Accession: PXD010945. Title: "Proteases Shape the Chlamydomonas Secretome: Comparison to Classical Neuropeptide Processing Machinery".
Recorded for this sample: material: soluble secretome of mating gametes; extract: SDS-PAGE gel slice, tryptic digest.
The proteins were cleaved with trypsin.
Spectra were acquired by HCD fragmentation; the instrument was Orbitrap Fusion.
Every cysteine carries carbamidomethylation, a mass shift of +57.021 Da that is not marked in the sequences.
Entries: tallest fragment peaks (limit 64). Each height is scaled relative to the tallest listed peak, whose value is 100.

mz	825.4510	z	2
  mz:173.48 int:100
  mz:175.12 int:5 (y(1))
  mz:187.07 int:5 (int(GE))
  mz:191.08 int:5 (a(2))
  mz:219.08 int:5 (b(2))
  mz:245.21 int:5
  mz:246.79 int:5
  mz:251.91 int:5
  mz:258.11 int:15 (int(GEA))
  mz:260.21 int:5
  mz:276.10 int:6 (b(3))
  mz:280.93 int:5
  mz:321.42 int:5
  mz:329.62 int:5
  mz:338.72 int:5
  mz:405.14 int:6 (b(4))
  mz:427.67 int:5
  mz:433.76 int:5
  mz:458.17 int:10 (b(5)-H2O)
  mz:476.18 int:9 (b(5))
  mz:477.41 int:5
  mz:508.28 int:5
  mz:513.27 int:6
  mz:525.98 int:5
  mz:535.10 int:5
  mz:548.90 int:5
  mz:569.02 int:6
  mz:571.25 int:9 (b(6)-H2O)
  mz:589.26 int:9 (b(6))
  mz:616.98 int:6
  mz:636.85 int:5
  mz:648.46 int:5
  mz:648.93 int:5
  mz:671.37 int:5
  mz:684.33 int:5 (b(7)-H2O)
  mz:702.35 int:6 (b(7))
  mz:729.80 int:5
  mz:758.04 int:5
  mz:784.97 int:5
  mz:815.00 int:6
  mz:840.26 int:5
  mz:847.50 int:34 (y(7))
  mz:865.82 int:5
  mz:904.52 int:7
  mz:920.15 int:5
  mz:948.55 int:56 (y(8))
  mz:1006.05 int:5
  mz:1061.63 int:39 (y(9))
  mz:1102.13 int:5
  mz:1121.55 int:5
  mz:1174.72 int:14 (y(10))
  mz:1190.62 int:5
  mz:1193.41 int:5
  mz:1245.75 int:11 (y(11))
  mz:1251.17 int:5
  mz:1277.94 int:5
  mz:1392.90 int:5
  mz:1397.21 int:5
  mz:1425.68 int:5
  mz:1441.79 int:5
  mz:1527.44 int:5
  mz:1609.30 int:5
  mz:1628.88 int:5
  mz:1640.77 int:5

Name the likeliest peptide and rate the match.
* SMGEALITPTVIYVR (near certain)

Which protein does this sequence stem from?
Phosphoribosylformylglycinamidine cyclo-ligase (CHLRE_07g318750v5, A8I6R4), residues 252 to 266.

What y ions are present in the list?
y1, y7, y8, y9, y10 and y11.